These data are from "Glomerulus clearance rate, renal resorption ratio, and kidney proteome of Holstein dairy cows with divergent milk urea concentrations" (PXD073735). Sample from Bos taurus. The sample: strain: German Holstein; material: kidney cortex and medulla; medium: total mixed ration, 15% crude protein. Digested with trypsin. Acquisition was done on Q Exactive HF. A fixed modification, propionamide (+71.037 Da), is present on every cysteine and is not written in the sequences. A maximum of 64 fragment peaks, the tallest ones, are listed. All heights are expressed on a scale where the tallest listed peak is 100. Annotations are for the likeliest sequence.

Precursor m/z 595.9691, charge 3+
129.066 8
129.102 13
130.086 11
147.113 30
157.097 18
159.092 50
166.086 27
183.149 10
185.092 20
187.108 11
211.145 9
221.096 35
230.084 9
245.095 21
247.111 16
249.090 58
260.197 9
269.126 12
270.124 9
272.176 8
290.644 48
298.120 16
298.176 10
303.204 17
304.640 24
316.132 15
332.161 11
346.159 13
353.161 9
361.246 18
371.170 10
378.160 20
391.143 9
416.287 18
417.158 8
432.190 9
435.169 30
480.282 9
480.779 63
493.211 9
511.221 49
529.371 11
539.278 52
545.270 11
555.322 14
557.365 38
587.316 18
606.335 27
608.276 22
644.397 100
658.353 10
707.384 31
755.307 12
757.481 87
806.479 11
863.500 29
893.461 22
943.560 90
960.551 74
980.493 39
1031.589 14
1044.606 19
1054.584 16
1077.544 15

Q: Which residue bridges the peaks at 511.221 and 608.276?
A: A difference of 97.055 is observed; it matches proline (P), residue mass 97.053.

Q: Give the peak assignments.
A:
y1: 147.11
y3: 303.20
y4: 416.29
y5: 529.37
y7: 806.48
y8: 863.50
y9: 960.55
y9^2+: 480.78
y10: 1031.59
b2: 247.11
b4: 511.22
b5: 608.28
b6: 755.31
y1-H2O: 129.10
y1-NH3: 130.09
b4-H2O: 493.21
internal-PGN: 269.13
internal-PM(ox)A: 316.13
internal-PGNY: 432.19
internal-PGNYL: 545.27
internal-PGNYLI: 658.35

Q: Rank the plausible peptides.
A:
* VM(ox)YTPM(ox)APGNYLIGVK (99%)
Probable co-eluting peptide: M(ox)TWISPVTLK/2 at m/z 596.33, with b2 249.09, y2 260.20, y3 361.25, b3 435.17, y5 557.37, y6 644.40, y7 757.48, y8 943.56, y9 1044.61